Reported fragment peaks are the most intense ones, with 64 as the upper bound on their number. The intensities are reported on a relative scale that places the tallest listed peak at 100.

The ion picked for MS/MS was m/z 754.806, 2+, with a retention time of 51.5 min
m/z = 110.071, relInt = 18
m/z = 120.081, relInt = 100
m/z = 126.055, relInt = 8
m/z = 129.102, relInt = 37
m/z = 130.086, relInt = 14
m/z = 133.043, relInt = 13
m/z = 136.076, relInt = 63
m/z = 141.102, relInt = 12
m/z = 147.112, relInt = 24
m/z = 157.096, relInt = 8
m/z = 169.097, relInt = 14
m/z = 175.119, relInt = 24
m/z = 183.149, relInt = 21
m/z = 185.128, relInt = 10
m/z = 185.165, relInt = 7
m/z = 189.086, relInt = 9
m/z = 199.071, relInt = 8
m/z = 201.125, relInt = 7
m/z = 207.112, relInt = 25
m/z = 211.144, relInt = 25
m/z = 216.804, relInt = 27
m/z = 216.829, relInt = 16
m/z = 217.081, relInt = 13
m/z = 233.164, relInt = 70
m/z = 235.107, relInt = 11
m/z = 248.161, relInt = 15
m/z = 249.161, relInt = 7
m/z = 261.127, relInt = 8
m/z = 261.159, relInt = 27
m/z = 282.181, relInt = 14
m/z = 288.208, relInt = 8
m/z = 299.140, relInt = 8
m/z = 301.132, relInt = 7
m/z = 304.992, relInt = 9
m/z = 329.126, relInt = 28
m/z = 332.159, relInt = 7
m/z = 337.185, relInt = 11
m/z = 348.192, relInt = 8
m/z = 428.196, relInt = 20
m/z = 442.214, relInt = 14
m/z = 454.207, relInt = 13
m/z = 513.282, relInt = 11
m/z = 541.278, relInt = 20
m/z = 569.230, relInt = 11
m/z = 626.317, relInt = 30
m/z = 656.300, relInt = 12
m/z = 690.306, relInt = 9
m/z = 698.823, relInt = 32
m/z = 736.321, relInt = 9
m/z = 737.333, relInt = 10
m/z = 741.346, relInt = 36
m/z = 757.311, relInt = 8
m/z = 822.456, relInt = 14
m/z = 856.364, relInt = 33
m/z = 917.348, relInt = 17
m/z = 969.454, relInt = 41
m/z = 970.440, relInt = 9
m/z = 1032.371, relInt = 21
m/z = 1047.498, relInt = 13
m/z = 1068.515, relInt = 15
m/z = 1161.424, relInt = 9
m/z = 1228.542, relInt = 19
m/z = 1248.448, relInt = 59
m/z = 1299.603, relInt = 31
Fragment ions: 147.112 (y_1 +K) | 454.207 (y_3 +C[Carbamidomethyl]F) | 569.230 (y_4 +D) | 757.311 (y_6 +ST) | 917.348 (y_7 +C[Carbamidomethyl]) | 1032.371 (y_8 +D) | 1161.424 (y_9 +E) | 1248.448 (y_10 +S) | 261.159 (b_2 +LF) | 348.192 (b_3 +S) | 129.102 (y_1-H2O) | 130.086 (y_1-NH3) | 233.164 (a_2) | 120.081 (F immonium) | 133.043 (C(cam) immonium)
First choice: LFSEDC[Carbamidomethyl]STDC[Carbamidomethyl]FK
Posterior probability: 99%
Modifications: carbamidomethylation on C6 and carbamidomethylation on C10
Monoisotopic mass: 1507.5959 Da
Bonds covered: 8 of 11
Residues whose order the peaks leave open: L1-F2, S7-T8, C10-F11

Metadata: Proteins were proteolysed with trypsin. Acquisition: HCD on Q Exactive HF-X.